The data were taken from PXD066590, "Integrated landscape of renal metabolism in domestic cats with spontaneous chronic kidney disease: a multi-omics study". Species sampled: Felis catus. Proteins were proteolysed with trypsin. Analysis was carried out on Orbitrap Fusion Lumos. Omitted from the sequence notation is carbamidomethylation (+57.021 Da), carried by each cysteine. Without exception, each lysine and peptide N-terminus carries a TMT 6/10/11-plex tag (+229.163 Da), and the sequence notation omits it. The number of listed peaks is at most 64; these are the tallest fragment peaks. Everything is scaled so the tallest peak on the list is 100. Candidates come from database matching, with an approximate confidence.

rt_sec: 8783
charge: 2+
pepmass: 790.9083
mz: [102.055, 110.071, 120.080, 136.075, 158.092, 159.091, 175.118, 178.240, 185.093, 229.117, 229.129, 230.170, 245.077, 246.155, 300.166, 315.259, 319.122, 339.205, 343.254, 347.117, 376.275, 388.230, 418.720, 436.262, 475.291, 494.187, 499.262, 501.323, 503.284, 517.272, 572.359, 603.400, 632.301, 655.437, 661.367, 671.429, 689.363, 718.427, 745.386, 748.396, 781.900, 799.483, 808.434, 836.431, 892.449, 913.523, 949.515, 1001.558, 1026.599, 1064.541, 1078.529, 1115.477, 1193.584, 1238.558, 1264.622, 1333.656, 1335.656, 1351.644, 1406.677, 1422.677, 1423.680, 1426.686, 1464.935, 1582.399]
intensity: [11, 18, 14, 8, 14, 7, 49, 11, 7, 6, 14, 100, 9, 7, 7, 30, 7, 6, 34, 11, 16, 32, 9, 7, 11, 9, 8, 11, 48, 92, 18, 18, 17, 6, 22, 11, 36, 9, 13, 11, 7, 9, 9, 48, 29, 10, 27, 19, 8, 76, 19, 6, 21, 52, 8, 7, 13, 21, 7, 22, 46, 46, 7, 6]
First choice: LCWFLDEAAAR
ID confidence: 99%
Other candidates: none
Calculated mass: 1579.8020 Da
Mass error: +0.0 ppm
Bond coverage: 10 of 10
Order not fixed by the main ion series: none
Ions assigned: y1 +R 175.118, y2 +A 246.155, y4 +AA 388.230, y5 +E 517.272, y6 +D 632.301, y7 +L 745.386, y8 +F 892.449, y9 +W 1078.529, y10 +C 1238.558, b1 +L 343.254, b2 +C 503.284, b3 +W 689.363, b4 +F 836.431, b5 +L 949.515, b6 +D 1064.541, b7 +E 1193.584, b8 +A 1264.622, b9 +A 1335.656, y1-NH3 158.092, y2-NH3 229.129, y3-NH3 300.166, y5-H2O 499.262, a1 315.259, a2 475.291, a3 661.367, a4 808.434, parent-H2O^2 781.900, int. LD 229.117, int. DE 245.077, int. CW-CO 319.122, int. CW 347.117, int. CWF 494.187, Imm-E 102.055, Imm-F 120.080, Imm-W 159.091, tag ion 230.170